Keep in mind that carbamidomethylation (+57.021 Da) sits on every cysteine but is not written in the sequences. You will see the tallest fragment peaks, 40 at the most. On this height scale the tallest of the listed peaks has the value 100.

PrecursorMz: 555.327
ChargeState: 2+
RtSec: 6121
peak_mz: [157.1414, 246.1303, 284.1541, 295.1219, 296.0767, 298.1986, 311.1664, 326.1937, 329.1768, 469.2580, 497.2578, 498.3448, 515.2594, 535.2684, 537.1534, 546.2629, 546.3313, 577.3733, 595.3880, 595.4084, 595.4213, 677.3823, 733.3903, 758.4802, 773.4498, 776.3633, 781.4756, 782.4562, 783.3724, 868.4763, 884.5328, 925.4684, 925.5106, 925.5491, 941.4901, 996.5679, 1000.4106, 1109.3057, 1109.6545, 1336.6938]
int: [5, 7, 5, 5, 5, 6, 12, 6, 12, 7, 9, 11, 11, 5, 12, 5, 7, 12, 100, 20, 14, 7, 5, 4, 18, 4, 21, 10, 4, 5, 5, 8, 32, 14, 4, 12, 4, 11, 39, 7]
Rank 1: LAGSWPPLIR (99%)
PTMs: none
Theoretical neutral mass: 1108.6393 Da
Backbone bonds with an ion: 5 of 9
Observed mass: 1108.639 Da
Fragment annotation: 498.3448 = y4, 595.3880 = y5, 298.1986 = y5++, 781.4756 = y6, 925.5106 = y8, 996.5679 = y9, 329.1768 = b4, 515.2594 = b5, 311.1664 = b4-H2O, 497.2578 = b5-H2O, 546.3313 = prec-H2O++

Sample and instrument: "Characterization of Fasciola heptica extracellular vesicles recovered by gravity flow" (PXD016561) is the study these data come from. Sampled organism(s): Fasciola hepatica. Experimental condition: material: extracellular vesicles from excretory-secretory products; time: adult stage, 5 h culture; extract: gravity flow dialysis isolation. Digestion enzyme: trypsin.